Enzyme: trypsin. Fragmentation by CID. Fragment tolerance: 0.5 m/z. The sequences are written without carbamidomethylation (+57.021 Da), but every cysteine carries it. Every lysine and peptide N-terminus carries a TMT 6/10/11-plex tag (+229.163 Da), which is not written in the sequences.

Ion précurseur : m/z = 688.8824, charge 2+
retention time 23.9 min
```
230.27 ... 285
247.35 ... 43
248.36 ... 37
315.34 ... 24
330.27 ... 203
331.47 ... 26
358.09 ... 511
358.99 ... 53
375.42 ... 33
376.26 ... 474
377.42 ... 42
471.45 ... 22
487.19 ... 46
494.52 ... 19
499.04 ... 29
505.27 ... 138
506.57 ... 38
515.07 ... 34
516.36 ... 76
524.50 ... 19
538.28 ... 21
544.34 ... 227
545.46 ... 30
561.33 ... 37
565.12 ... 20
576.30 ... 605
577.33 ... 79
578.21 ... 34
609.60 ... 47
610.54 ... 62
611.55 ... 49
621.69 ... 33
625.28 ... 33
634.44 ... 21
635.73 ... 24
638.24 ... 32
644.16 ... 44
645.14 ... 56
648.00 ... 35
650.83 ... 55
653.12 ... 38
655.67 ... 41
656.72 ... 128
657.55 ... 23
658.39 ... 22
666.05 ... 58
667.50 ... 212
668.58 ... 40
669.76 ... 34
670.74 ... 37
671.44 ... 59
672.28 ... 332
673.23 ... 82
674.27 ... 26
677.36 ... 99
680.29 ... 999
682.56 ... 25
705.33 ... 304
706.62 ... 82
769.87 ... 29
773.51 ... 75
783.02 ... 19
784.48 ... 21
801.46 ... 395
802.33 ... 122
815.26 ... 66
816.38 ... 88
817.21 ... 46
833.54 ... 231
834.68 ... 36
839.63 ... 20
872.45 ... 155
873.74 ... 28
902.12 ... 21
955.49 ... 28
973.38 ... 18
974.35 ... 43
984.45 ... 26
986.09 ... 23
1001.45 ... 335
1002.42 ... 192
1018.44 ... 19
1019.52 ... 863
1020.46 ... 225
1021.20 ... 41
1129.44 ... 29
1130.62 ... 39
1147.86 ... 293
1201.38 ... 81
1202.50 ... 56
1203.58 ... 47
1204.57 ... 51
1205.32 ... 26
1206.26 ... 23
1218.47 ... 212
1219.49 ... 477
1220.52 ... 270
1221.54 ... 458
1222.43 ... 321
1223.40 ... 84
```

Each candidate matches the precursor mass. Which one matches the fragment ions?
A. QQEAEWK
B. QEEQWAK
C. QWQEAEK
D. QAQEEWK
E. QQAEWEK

Which one? C, QWQEAEK. Matches among the b and y ions: 5 for A, 5 for B, 12 for C, 5 for D and 6 for E.

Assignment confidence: very high
Peak annotations: 330.27 a1; 358.09 b1; 358.99 b1 13C; 376.26 y1; 377.42 y1 13C; 505.27 y2; 516.36 a2; 544.34 b2; 545.46 b2 13C; 576.30 y3; 577.33 y3 13C; 672.28 b3; 673.23 b3 13C; 680.29 parent-H2O++; 705.33 y4; 801.46 b4; 802.33 b4 13C; 816.38 y5-NH3; 817.21 y5-NH3 13C; 833.54 y5; 834.68 y5 13C; 872.45 b5; 984.45 b6-NH3; 1001.45 b6; 1002.42 b6 13C; 1019.52 y6; 1020.46 y6 13C